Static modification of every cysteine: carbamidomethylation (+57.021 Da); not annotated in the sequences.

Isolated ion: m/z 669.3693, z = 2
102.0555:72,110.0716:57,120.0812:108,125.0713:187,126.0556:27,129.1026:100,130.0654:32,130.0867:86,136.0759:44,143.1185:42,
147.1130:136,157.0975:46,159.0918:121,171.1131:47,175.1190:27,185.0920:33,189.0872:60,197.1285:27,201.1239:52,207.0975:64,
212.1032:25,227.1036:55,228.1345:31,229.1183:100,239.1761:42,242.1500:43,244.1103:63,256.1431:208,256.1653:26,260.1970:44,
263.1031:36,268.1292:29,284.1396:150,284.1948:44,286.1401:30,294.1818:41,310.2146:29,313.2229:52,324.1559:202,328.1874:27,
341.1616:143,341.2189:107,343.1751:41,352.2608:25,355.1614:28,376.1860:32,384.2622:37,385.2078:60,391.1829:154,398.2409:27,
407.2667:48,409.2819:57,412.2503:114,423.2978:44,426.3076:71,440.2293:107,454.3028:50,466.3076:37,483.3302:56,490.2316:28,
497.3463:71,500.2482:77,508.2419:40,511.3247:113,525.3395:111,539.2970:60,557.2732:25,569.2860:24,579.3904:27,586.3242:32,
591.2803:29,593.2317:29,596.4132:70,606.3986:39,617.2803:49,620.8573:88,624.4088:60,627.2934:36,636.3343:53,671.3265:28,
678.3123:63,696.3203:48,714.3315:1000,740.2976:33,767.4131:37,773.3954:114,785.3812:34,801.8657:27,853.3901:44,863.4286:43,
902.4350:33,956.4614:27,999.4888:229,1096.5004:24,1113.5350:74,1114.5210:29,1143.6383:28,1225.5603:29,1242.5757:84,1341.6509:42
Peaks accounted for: 207.0975: y2+ +TS | 391.1829: y4+ +PS | 617.2803: y6+ +PE | 714.3315: y7+ +P | 171.1131: b2+ +GL | 284.1948: b3+ +L | 341.2189: b4+ +G | 454.3028: b5+ +L | 525.3395: b6+ +A | 624.4088: b7+ +V | 189.0872: y2-H2O+ | 696.3203: y7-H2O+ | 606.3986: b7-H2O+ | 143.1185: a2+ | 313.2229: a4+ | 426.3076: a5+ | 497.3463: a6+ | 596.4132: a7+ | 242.1500: internal GLA | 268.1292: internal PST-H2O | 286.1401: internal PST | 294.1818: internal VPP | 324.1559: internal PPE | 508.2419: internal PPEPS | 102.0555: imm. E
Leading candidate: GLLGLAVPPEPSTS (0.99)
Mods: none
Chemical formula: C60H100N14O20
Monoisotopic mass: 1336.7238 Da
Backbone bonds with an ion: 9 of 13
Protein: Major vault protein (MVP, Q5ZMI4)
Taxon: Gallus gallus
Order not shown by the fragments: G1-L2, P9-E10, P11-S12, T13-S14

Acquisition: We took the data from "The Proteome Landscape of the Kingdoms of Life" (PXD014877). Sample details: organism: Gallus gallus; fraction: high-pH fraction 7. Digest: trypsin. The instrument was Q Exactive, and the fragmentation method was HCD.